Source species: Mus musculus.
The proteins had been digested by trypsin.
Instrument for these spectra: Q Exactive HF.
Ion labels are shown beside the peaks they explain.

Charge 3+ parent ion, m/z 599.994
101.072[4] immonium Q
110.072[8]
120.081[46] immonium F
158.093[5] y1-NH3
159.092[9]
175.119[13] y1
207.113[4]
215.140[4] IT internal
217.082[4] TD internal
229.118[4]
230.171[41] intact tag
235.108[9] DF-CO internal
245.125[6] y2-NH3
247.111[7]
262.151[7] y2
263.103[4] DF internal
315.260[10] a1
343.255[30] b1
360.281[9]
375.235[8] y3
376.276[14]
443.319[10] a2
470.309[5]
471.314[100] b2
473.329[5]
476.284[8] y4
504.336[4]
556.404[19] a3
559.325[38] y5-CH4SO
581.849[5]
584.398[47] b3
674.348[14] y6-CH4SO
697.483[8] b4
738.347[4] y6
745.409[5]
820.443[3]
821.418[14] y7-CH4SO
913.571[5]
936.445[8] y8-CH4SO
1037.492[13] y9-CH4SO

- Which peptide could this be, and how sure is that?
  (+229.16)-LQIITDFDM(+15.99)TLSR
Confidence: almost certain

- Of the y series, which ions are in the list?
  y1, y2, y3, y4 and y6.